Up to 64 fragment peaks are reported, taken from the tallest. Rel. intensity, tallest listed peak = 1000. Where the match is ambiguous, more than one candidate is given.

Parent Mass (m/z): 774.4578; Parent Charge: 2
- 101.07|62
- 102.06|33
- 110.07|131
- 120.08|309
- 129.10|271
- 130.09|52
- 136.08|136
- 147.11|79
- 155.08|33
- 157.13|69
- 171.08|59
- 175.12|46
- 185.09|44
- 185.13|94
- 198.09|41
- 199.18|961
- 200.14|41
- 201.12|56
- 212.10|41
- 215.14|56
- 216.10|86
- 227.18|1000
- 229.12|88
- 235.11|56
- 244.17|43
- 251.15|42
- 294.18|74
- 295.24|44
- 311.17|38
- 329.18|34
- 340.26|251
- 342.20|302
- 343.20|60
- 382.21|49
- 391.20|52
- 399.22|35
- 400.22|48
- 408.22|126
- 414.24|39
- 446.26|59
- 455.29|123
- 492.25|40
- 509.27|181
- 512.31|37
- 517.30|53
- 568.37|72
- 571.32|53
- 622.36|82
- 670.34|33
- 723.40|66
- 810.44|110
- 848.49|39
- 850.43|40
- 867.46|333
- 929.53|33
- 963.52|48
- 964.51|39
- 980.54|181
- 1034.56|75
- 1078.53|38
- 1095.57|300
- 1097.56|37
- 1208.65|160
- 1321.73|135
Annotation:
mz,ion
147.11,y1+ +K
294.18,y2+ +F
408.22,y3+ +N
509.27,y4+ +T
622.36,y5+ +L
723.40,y6+ +T
810.44,y7+ +S
867.46,y8+ +G
980.54,y9+ +L
1095.57,y10+ +D
1208.65,y11+ +I
1321.73,y12+ +I
227.18,b2+ +LI
340.26,b3+ +I
568.37,b5+ +ID
129.10,y1-H2O+
130.09,y1-NH3+
391.20,y3-NH3+
492.25,y4-NH3+
850.43,y8-NH3+
963.52,y9-NH3+
199.18,a2+
198.09,int(TN-H2O)
201.12,int(ID-CO)
215.14,int(TL)
216.10,int(TN)
229.12,int(ID)
311.17,int(LTN-H2O)
329.18,int(LTN)
342.20,int(IID)
399.22,int(IDLG)
455.29,int(IIID)
120.08,imm. F
Peptide candidates:
1. LIIIDLGSTLTNFK, 0.99
Chemical formula: C72H122N16O21 | Precursor mass error: +2.6 ppm | Explained intensity: 78% | Cleavages seen: 12 of 13 | Observed mass: 1546.901 Da | Termini: one end was not made by the enzyme | Order taken from the database: none

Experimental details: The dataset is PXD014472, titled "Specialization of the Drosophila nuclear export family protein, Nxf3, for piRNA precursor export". The sample was taken from Drosophila melanogaster. Ovaries from about 100 w1118 flies lysed in RIPA buffer, Nxf3 immunoprecipitated with an antibody on protein A/G magnetic beads, trypsin-digested on beads, analysed on a Q Exactive HF and searched with SequestHT in Proteome Discoverer 2.2. Sample details: strain: w1118; material: ovary; genotype: wild type (control); time: 3-5 days old; treatment: Nxf3 immunoprecipitation; extract: anti-Nxf3 immunoprecipitate, on-bead trypsin digest. Proteolytic enzyme: trypsin. Acquisition: HCD on Q Exactive HF.